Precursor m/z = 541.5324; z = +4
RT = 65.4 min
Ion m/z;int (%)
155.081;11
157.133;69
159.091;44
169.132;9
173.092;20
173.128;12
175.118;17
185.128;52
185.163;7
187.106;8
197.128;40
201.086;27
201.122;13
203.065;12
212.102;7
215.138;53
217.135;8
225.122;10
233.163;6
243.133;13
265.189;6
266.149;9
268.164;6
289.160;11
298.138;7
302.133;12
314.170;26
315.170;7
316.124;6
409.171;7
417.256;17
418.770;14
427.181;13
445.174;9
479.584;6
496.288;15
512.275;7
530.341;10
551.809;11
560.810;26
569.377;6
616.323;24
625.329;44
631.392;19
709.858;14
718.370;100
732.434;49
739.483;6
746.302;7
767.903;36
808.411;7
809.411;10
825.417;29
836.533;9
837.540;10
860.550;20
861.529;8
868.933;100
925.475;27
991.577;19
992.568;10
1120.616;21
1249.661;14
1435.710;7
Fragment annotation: 175.12 = y1+, 289.16 = y2+, 417.26 = y3+, 530.34 = y4+, 631.39 = y5+, 732.43 = y6+, 991.58 = y8+, 496.29 = y8++, 1120.62 = y9+, 560.81 = y9++, 1249.66 = y10+, 625.33 = y10++, 718.37 = y11++, 767.90 = y12++, 512.28 = y12+++, 825.42 = y13++, 868.93 = y14++, 925.48 = y15++, 185.13 = b2+, 314.17 = b3+, 551.81 = y9-H2O++, 616.32 = y10-H2O++, 709.86 = y11-NH3++, 157.13 = a2+, 173.09 = int. AE-CO, 173.13 = int. IS-CO, 197.13 = int. TL-H2O, 201.09 = int. AE, 201.12 = int. IS, 203.07 = int. SD, 215.14 = int. TL, 225.12 = int. EI-H2O, 243.13 = int. EI, 302.13 = int. SDV, 445.17 = int. WEE, 159.09 = imm W
Leading candidate: LAEISDVWEEMKTTLKNR (99%)
Modifications: none | Chemical formula: C94H155N25O31S | Theoretical neutral mass: 2162.1042 Da | Mass error: -1.7 ppm | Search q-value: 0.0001 | Taxon: Homo sapiens | Residues whose order the peaks leave open: L1-A2, M11-K12

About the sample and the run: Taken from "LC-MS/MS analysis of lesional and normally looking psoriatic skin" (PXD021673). The sample was sourced from Homo sapiens. The sample: material: healthy skin; clinical group: healthy volunteer. The peptides come from proteins digested with trypsin. Note that the data were acquired on Q Exactive with HCD fragmentation.